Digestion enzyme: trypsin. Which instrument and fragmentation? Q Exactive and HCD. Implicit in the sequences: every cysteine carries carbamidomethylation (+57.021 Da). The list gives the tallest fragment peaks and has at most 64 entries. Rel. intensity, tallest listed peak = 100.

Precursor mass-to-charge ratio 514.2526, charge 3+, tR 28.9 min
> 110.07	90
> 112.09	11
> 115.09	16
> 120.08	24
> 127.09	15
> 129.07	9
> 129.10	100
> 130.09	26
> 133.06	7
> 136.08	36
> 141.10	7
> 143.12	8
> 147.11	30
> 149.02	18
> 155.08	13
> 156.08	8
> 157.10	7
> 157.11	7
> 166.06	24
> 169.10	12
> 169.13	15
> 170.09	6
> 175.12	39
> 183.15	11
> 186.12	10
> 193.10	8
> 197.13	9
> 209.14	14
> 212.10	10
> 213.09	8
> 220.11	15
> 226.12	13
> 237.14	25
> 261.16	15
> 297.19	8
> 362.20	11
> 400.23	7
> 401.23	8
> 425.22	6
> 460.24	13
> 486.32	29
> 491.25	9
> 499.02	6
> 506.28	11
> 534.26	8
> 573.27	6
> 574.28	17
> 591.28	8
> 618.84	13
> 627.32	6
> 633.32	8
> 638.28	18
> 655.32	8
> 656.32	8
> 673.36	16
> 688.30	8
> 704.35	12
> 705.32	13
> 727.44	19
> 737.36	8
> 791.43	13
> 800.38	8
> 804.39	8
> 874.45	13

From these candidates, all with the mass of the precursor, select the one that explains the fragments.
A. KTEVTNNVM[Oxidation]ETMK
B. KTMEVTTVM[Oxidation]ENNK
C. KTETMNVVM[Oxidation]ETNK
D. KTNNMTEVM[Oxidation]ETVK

C; KTETMNVVM[Oxidation]ETNK. Ion types: b and y; matched: 2 for A, 2 for B, 10 for C and 1 for D.

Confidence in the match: firm, 99%
Marked peaks:
147.11 y1
261.16 y2
362.20 y3
491.25 y4
638.28 y5
737.36 y6
460.24 b4
591.28 b5
705.32 b6
804.39 b7
129.10 y1-H2O
130.09 y1-NH3
574.28 y5-CH4SO
573.27 b5-H2O
688.30 b6-NH3